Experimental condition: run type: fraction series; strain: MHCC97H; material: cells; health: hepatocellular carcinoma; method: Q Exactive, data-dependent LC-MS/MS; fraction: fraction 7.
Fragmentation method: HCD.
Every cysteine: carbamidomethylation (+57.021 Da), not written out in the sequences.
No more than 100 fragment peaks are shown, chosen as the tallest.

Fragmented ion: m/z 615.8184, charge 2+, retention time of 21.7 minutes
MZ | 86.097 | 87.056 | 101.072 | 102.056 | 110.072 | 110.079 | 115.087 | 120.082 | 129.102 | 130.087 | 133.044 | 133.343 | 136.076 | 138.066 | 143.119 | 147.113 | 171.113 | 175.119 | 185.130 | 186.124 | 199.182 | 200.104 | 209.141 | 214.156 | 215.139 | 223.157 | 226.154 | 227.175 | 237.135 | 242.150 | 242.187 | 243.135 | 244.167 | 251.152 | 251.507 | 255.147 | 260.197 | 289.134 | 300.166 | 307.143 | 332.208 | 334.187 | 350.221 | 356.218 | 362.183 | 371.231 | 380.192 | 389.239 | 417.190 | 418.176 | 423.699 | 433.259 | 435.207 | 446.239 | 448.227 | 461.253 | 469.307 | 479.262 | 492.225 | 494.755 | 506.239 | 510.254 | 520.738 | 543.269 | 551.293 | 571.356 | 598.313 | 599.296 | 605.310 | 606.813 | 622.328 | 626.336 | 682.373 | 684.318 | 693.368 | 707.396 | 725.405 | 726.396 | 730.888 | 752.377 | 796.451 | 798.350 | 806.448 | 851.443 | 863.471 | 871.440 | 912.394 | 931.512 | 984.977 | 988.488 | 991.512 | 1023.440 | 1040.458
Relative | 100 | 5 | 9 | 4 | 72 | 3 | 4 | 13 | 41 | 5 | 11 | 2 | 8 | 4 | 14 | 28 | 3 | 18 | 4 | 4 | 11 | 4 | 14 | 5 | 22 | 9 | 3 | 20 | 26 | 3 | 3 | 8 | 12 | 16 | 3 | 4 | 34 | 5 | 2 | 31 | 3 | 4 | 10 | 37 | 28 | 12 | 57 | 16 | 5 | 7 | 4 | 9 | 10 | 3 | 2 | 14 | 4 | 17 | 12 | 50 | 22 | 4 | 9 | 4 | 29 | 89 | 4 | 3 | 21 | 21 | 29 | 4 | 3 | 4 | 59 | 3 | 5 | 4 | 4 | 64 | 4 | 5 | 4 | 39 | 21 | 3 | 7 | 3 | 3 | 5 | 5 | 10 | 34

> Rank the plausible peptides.
ELHVFVAQCK - high, 99%

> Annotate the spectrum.
147.113 y1
307.143 y2
435.207 y3
506.239 y4
605.310 y5
752.377 y6
851.443 y7
988.488 y8
494.755 y8^2
551.293 y9^2
243.135 b2
380.192 b3
479.262 b4
626.336 b5
725.405 b6
129.102 y1-H2O
130.087 y1-NH3
289.134 y2-H2O
417.190 y3-H2O
418.176 y3-NH3
362.183 b3-H2O
461.253 b4-H2O
707.396 b6-H2O
102.056 a1
215.139 a2
606.813 parent-H2O^2
143.119 int. VA-CO
171.113 int. VA
200.104 int. AQ
209.141 int. HV-CO
223.157 int. LH-CO
237.135 int. HV
251.152 int. LH
350.221 int. LHV
446.239 int. FVAQ
86.097 imm(L/I)
101.072 imm(Q)
110.072 imm(H)
120.082 imm(F)
133.044 imm(C(cam))

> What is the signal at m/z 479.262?
The peak at m/z 479.262 is the ion b4, which here means the first 4 residues (ELHV), charge 1+.